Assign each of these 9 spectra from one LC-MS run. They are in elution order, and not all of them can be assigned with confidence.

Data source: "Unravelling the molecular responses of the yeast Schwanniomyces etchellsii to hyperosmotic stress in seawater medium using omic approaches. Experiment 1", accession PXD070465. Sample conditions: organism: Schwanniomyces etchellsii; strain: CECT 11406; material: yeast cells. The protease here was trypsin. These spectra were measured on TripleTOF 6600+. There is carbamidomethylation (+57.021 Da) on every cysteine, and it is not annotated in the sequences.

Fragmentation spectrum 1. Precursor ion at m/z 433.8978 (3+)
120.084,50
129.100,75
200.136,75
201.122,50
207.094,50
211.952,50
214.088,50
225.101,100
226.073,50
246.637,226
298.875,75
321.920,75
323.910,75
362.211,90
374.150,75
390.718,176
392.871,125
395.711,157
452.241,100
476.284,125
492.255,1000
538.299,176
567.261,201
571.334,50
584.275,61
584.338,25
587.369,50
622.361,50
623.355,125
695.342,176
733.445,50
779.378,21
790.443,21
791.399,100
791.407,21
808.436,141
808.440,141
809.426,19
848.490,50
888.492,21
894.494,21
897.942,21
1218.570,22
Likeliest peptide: SHNLDKLPGYR
Match confidence: 90%
Fragment matches: 492.255 = y4, 246.637 = y4(2+), 567.261 = b5, 695.342 = b6, 538.299 = y9(2+), 395.711 = b7-18(2+), 808.436 = b7, 225.101 = b2, 733.445 = y6, 790.443 = b7-18, 791.407 = b7-17

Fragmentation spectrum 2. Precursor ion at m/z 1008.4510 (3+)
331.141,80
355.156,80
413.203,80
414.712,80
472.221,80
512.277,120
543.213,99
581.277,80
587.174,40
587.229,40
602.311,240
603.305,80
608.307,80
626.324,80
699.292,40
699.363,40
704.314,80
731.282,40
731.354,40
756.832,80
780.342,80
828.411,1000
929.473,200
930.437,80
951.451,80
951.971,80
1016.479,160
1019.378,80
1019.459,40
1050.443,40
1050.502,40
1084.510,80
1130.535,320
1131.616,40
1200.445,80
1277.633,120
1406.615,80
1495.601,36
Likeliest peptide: AAAAGAVNNGEGTTEDTSEFNSTPEPDAATK
Match confidence: 90%
Fragment matches: 828.411 = y8, 1130.535 = y11, 602.311 = y6, 929.473 = y9, 1016.479 = y10, 512.277 = b7, 414.712 = y8(2+), 608.307 = b8-18, 626.324 = b8, 1084.510 = b13, 731.354 = y7

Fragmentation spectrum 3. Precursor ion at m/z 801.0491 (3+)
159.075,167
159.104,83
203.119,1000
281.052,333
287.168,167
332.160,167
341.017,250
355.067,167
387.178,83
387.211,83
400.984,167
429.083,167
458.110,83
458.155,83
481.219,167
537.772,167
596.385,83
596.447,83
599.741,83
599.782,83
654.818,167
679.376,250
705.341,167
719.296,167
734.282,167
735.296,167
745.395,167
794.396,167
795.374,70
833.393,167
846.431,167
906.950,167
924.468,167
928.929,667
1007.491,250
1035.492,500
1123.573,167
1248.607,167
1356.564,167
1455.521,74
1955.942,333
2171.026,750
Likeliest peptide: MVTGGVSSTAAMGAGVTEDQFKEK
Match confidence: 90%
Fragment matches: 203.119 = a2, 2171.026 = y22, 928.929 = y18(2+), 1035.492 = y21(2+), 1955.942 = y19, 679.376 = y5, 159.075 = int TG, 332.160 = b3, 654.818 = y12(2+), 794.396 = y6, 833.393 = y16-17(2+), 1123.573 = y9, 795.374 = prec-17(3+)

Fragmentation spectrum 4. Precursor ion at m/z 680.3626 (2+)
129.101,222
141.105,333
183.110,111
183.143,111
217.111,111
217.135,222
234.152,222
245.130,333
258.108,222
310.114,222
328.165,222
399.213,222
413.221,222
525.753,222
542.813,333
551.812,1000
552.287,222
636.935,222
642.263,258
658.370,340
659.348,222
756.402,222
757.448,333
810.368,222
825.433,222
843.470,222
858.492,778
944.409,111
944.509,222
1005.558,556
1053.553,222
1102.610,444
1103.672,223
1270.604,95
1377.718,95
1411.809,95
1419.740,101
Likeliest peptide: DAAPFTVPVDTVK
Match confidence: 90%
Fragment matches: 551.812 = y10(2+), 858.492 = y8, 1005.558 = y9, 1102.610 = y10, 658.370 = y6, 245.130 = int PF, 757.448 = y7, 129.101 = y1-18, 217.135 = int PF-28, 258.108 = b3

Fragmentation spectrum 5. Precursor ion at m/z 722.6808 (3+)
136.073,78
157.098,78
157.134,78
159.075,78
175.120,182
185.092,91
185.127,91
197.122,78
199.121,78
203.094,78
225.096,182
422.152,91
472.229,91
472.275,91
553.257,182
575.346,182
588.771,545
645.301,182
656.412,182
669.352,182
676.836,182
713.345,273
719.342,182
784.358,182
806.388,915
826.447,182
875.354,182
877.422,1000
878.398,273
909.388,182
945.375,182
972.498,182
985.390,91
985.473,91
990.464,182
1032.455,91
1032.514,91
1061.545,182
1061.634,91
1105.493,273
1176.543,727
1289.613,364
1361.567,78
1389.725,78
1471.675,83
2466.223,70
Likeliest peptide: DGGDAHINEPVAIASMQDAVR
Match confidence: 90%
Fragment matches: 877.422 = y8, 806.388 = y7, 1176.543 = b12, 588.771 = b12(2+), 1289.613 = b13, 1105.493 = b11, 175.120 = y1, 553.257 = b11(2+), 645.301 = b13(2+), 719.342 = y6, 972.498 = y9-18, 1061.545 = y10, 159.075 = int AS

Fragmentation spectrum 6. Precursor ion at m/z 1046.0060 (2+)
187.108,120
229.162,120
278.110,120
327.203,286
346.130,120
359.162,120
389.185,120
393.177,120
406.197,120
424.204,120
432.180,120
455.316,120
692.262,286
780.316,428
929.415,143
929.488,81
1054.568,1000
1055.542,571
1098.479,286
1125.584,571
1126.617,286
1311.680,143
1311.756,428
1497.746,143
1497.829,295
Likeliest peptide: STDQYNASVAPLYQSATFK
Match confidence: 60%
Fragment matches: 1054.568 = y9, 1125.584 = y10, 780.316 = b7, 692.262 = b6-17, 1311.680 = y12, 187.108 = int SV, 432.180 = b4

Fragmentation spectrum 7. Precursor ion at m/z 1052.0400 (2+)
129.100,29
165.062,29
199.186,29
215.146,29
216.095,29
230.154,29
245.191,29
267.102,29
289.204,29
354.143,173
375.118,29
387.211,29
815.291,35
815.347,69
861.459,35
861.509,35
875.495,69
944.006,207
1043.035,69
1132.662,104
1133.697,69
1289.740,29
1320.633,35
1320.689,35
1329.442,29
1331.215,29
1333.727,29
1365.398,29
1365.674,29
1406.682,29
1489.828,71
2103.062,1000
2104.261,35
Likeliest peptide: SEHPYSNGVSALTTNLLATK
Match confidence: 90%
Fragment matches: 944.006 = y18(2+), 354.143 = b3, 1132.662 = y11, 1489.828 = y15, 1043.035 = prec-18(2+), 861.509 = y8, 230.154 = y2-18

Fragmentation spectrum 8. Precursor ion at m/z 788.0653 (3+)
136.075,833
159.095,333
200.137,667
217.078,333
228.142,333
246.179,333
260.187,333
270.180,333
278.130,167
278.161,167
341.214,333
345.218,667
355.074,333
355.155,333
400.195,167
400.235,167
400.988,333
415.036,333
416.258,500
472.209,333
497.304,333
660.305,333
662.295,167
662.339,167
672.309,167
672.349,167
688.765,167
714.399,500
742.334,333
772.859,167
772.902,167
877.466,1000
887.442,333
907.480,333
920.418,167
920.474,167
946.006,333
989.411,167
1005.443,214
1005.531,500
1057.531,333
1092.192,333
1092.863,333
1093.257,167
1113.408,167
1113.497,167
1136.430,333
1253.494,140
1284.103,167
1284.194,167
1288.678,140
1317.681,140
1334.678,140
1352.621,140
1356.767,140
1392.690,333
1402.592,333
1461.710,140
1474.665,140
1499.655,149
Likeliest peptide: ESGVVGLAWASNWQYANLAPTK
Match confidence: 90%
Fragment matches: 877.466 = y8, 136.075 = imm. Y, 345.218 = y3, 416.258 = y4, 1005.531 = y9, 159.095 = imm. W, 217.078 = b2, 270.180 = int VGL, 355.155 = b4-18, 1057.531 = b11, 1392.690 = y12

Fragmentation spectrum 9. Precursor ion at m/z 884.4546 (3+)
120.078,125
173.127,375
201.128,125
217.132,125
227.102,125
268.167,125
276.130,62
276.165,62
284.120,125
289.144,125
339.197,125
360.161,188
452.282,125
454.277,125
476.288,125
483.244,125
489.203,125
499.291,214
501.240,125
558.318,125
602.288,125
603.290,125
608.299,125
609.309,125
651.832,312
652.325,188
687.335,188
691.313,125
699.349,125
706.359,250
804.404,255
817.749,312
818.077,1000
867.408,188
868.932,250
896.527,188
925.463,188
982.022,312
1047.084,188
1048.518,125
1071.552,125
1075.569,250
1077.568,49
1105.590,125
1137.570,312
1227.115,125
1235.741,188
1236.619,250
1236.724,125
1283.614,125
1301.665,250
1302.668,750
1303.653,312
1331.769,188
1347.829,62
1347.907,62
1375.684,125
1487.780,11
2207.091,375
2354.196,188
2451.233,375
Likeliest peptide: SIPFDELISLYHVSDVCLISSTR
Match confidence: 90%
Fragment matches: 173.127 = a2, 2207.091 = y19, 2451.233 = y21, 982.022 = y17(2+), 1137.570 = y10, 868.932 = y15(2+), 1236.619 = y11, 687.335 = y12(2+), 925.463 = y16(2+), 2354.196 = y20, 120.078 = imm. F, 501.240 = int SLYH, 699.349 = b12-18(2+), 276.165 = y2